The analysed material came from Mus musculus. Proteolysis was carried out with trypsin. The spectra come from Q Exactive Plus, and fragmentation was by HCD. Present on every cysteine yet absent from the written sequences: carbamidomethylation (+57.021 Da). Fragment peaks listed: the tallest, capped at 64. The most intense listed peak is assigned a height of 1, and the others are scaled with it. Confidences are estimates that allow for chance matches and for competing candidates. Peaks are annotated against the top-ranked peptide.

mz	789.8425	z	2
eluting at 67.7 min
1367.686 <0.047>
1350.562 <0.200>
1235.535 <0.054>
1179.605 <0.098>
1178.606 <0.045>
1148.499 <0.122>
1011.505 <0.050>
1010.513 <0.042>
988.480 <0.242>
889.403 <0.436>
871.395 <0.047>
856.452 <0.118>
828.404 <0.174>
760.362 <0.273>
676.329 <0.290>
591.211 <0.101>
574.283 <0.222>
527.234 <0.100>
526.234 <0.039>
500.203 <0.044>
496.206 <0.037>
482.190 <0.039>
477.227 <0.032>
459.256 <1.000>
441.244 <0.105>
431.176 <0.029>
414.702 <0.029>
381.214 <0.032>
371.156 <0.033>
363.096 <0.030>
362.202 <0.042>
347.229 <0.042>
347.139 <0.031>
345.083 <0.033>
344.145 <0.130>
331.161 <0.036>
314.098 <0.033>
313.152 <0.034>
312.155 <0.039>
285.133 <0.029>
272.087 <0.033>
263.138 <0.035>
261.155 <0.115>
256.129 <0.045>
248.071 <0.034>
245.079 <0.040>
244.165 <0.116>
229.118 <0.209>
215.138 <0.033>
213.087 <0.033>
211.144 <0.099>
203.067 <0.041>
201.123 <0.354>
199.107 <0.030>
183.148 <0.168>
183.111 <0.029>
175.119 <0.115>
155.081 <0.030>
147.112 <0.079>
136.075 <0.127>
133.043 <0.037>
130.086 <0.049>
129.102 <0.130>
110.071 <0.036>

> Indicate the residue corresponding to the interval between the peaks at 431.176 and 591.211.
Taking the difference yields 160.035, in agreement with cysteine (C) with carbamidomethylation, residue mass 160.031.

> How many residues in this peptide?
Number of residues: 14.

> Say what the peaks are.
{"y1 +K": 147.11, "y3 +GG": 261.16, "y4 +T": 362.20, "y5 +P": 459.26, "y6 +D": 574.28, "y7 +W": 760.36, "y8 +E": 889.40, "y9 +V": 988.48, "y10 +C": 1148.50, "y11 +S": 1235.54, "y12 +D": 1350.56, "b2 +VE": 229.12, "b3 +D": 344.15, "b4 +S": 431.18, "b5 +C": 591.21, "y1-H2O": 129.10, "y1-NH3": 130.09, "y5-H2O": 441.24, "y8-H2O": 871.40, "a2": 201.12, "int(PT)": 199.11, "int(DS)": 203.07, "int(DP)": 213.09, "int(ED)": 245.08, "int(SC)": 248.07, "int(PTG)": 256.13, "int(PTGG)": 313.15, "int(DSC-H2O)": 345.08, "int(SCV)": 347.14, "int(DSC)": 363.10, "int(DPTG)": 371.16, "immonium C(cam)": 133.04}

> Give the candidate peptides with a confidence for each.
VEDSCVEWDPTGGK
Probability correct: 0.99

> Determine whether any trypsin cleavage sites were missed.
None were missed.

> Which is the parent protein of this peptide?
FSD1-like protein (Fsd1l, Q8BYN5), residues 283 to 296.

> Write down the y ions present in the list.
y1, y3, y4, y5, y6, y7, y8, y9, y10, y11 and y12.

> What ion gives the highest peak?
m/z 459.256 is labelled y5, which refers to the last 5 residues (PTGGK), charge 1+.